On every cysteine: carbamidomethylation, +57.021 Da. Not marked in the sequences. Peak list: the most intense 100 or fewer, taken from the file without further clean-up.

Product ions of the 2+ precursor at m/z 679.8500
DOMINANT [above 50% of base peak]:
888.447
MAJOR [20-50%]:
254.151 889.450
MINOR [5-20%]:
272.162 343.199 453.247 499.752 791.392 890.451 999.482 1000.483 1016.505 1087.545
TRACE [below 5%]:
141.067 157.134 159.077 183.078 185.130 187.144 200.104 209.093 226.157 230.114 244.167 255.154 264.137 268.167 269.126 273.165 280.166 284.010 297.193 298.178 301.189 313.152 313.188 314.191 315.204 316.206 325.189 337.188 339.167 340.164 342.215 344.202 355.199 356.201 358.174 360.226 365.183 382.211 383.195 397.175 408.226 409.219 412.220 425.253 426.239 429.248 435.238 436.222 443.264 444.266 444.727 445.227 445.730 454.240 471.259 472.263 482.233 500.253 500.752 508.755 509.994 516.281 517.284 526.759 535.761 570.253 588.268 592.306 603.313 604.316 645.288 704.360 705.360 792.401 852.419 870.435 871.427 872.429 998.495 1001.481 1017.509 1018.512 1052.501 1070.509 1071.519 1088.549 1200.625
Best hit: GTLAQPSTSSQGPK
Reliability: 0.90
Elemental formula: C56H95N17O22; Theoretical neutral mass: 1357.6838 Da; Mass error: +1.2 ppm; Backbone bonds with an ion: 11 of 13; Source protein: Myosin light chain kinase 2, skeletal/cardiac muscle (MYLK2, Q9H1R3); Residues: 64-77; Organism: Homo sapiens; Precursor neutral mass: 1357.685 Da; Order taken from the database: G1-T2, P13-K14
Matched peaks:
* 244.167 = y_2
* 301.189 = y_3
* 429.248 = y_4
* 516.281 = y_5
* 603.313 = y_6
* 704.360 = y_7
* 791.392 = y_8
* 888.447 = y_9
* 444.727 = y_9(2+)
* 1016.505 = y_10
* 508.755 = y_10(2+)
* 1087.545 = y_11
* 1200.625 = y_12
* 159.077 = b_2
* 272.162 = b_3
* 343.199 = b_4
* 471.259 = b_5
* 226.157 = y_2-H2O
* 412.220 = y_4-NH3
* 870.435 = y_9-H2O
* 871.427 = y_9-NH3
* 998.495 = y_10-H2O
* 999.482 = y_10-NH3
* 499.752 = y_10-H2O(2+)
* 1070.509 = y_11-NH3
* 535.761 = y_11-NH3(2+)
* 592.306 = y_12-NH3(2+)
* 141.067 = b_2-H2O
* 254.151 = b_3-H2O
* 325.189 = b_4-H2O
* 453.247 = b_5-H2O
* 315.204 = a_4
* 443.264 = a_5
* 157.134 = internal LA-CO
* 185.130 = internal LA
* 200.104 = internal AQ
* 313.152 = internal QPS
* 313.188 = internal LAQ
* 588.268 = internal PSTSSQ
* 255.154 = b_3-H2O iso1
* 273.165 = b_3 iso1
* 314.191 = internal LAQ iso1
* 316.206 = a_4 iso1
* 344.202 = b_4 iso1
* 444.266 = a_5 iso1
* 445.227 = y_9(2+) iso1
* 445.730 = y_9(2+) iso2
* 472.263 = b_5 iso1
* 500.253 = y_10-H2O(2+) iso1
* 500.752 = y_10-H2O(2+) iso2
* 517.284 = y_5 iso1
* 604.316 = y_6 iso1
* 705.360 = y_7 iso1
* 792.401 = y_8 iso1
* 872.429 = y_9-NH3 iso1
* 889.450 = y_9 iso1
* 890.451 = y_9 iso2
* 1000.483 = y_10-NH3 iso1
* 1001.481 = y_10-NH3 iso2
* 1017.509 = y_10 iso1
* 1018.512 = y_10 iso2
* 1071.519 = y_11-NH3 iso1
* 1088.549 = y_11 iso1

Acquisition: The sample comes from Homo sapiens. The technique used to fragment the peptides was HCD.